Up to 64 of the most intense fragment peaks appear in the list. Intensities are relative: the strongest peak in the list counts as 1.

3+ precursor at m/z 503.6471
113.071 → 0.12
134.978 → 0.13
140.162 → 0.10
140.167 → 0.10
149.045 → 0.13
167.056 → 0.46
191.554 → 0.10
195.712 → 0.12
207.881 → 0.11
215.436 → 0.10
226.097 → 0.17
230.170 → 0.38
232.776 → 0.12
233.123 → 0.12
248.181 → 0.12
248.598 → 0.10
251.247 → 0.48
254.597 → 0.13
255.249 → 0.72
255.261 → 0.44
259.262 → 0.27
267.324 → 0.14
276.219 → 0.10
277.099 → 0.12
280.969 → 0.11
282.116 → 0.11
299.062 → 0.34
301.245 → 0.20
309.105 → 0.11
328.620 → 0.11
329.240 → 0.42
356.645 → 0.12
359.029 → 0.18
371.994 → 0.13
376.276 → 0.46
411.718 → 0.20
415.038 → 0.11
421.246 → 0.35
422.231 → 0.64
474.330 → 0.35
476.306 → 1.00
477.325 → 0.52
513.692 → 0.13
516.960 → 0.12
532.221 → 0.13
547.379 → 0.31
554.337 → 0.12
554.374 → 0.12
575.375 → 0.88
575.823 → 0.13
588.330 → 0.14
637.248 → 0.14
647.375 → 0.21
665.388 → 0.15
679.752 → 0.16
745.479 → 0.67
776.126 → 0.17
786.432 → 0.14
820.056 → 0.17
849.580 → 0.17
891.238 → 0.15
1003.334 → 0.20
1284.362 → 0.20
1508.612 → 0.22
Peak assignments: y1 +K(tmt) at 376.276, y2 +T at 477.325, y4 +GM at 665.388, b1 +(tmt)-V at 329.240, b2 +F at 476.306, b3 +V at 575.375, b5 +IG at 745.479, y4-H2O at 647.375, a1 at 301.245, a3 at 547.379, intact tag at 230.170
Candidate: (tmt)-VFVIGVGMTK(tmt)
Match probability: 99%
Competing matches: none
Calculated monoisotopic mass: 1507.9202 Da; Matched intensity: 34%; Cleavages seen: 7 of 9; Precursor neutral mass: 1507.919 Da

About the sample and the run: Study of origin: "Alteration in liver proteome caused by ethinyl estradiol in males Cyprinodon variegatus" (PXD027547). Derived from Cyprinodon variegatus. The study asks how the synthetic estrogen ethinyl estradiol changes the liver proteome of adult male sheepshead minnow. Fish were exposed to 100 ng/L ethinyl estradiol or a DMSO solvent control for 7 days. Five pools per treatment, each of three fish, were labelled in one TMT10-plex set and split into 8 fractions. Recorded for this sample: run type: fraction series; material: liver; sex: male; TMT mix: 5 ethinyl estradiol 100 ng/L pools and 5 solvent control (DMSO) pools; time: 7 days exposure. Cleavage enzyme: trypsin. For these measurements the instrument was LTQ Orbitrap Elite.